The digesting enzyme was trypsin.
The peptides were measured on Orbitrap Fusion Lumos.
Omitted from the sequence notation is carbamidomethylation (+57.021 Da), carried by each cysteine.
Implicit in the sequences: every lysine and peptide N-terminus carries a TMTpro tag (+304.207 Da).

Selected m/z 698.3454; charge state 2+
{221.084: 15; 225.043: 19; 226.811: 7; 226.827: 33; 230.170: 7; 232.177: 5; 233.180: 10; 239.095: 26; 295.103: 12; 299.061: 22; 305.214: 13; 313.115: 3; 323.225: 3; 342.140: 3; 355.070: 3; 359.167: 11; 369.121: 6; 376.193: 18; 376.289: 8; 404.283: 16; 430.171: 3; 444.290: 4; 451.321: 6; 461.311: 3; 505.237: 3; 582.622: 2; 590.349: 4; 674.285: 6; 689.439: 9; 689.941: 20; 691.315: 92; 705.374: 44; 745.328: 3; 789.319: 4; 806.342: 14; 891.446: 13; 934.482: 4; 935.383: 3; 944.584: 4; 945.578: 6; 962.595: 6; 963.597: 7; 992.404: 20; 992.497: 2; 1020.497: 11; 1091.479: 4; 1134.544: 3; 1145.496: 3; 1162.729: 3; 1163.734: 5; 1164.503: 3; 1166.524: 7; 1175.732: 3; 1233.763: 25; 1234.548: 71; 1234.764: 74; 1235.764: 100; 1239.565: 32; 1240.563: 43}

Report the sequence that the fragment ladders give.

The precursor's neutral mass is 1394.676 Da, given m/z 698.3454 and charge 2+.

y ladder, read from the C-terminal end, beginning with water plus a proton (19.018):
y(n) 376.193: +357.175 = an open gap
y(n) 505.237: +129.044 = E
y(n) 691.315: +186.078 = W
y(n) 806.342: +115.027 = D
y(n) 935.383: +129.041 = E
y(n) 992.404: +57.021 = G
Between the last y ion and the whole peptide (MH+): 403.28 = V with the terminal +304.21

b ions, from the N-terminus, starting at a proton (1.007):
b1 404.283: +403.276 = V with the terminal +304.21
b(n) 590.349: +186.066 = a gap that may be W, or A + D, or E + G (this step gives no order)
b(n) 705.374: +115.025 = D
b(n) 891.446: +186.072 = W
b(n) 1020.497: +129.051 = E
b(n) 1134.544: +114.047 = N
Whole peptide (MH+, less water) minus the last b ion: 243.13 = a gap that may be R + S (this step gives no order)

Sequence with mass gaps: VGEDWEN<gap 243.13>.

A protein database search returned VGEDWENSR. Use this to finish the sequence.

243.13 = SR (calculated 243.133)
The whole peptide comes to 1394.675 Da, against 1394.676 measured.

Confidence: 0.99
Fragment annotation:
m/z 691.32: y5+
m/z 705.37: b4+
m/z 992.40: y8+
m/z 376.19: y3+
m/z 404.28: b1+
m/z 806.34: y6+
m/z 305.21: cleaved tag
m/z 891.45: b5+
m/z 359.17: y3-NH3+
m/z 1020.50: b6+
m/z 376.29: a1+
m/z 674.29: y5-NH3+
m/z 789.32: y6-NH3+
m/z 590.35: b3+
m/z 505.24: y4+
m/z 1134.54: b7+
m/z 430.17: internal WEN
m/z 935.38: y7+
m/z 992.50: a6+